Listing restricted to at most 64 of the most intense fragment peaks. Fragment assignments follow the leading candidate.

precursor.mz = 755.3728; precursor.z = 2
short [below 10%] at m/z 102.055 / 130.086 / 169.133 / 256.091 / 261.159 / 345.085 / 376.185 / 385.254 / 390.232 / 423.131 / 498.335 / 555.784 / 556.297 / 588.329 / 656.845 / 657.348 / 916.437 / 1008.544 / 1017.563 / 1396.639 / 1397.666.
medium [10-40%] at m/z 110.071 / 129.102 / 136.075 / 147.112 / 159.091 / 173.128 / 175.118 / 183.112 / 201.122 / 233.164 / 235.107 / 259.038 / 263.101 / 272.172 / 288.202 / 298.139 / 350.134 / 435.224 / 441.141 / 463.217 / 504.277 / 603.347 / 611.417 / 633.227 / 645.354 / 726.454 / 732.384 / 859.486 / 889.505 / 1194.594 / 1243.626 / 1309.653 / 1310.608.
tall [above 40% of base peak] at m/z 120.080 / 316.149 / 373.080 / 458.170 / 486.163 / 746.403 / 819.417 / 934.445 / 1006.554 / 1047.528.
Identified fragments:
- 175.118: y1+ +R
- 288.202: y2+ +L
- 504.277: y4+ +SE
- 603.347: y5+ +V
- 732.384: y6+ +E
- 819.417: y7+ +S
- 934.445: y8+ +D
- 1047.528: y9+ +L
- 1194.594: y10+ +F
- 201.122: b2+ +LS
- 316.149: b3+ +D
- 463.217: b4+ +F
- 916.437: y8-H2O+
- 183.112: b2-H2O+
- 298.139: b3-H2O+
- 173.128: a2+
- 435.224: a4+
- 233.164: internal FL-CO
- 235.107: internal DF-CO
- 261.159: internal FL
- 263.101: internal DF
- 350.134: internal SDF
- 376.185: internal DFL
- 102.055: Imm-E
- 120.080: Imm-F
Top hit: LSDFLDSEVSELR
ID confidence: near certain, 99%
Modified residues: none; Calculated monoisotopic mass: 1508.7359 Da; Precursor error: -3.2 ppm; Intensity explained: 50%; Bond coverage: 10 of 12

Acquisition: The biological material was derived from Homo sapiens. Sample conditions: run type: fraction series; strain: HCCLM3; material: cells; health: hepatocellular carcinoma; method: Q Exactive, data-dependent LC-MS/MS. The data were collected using HCD fragmentation.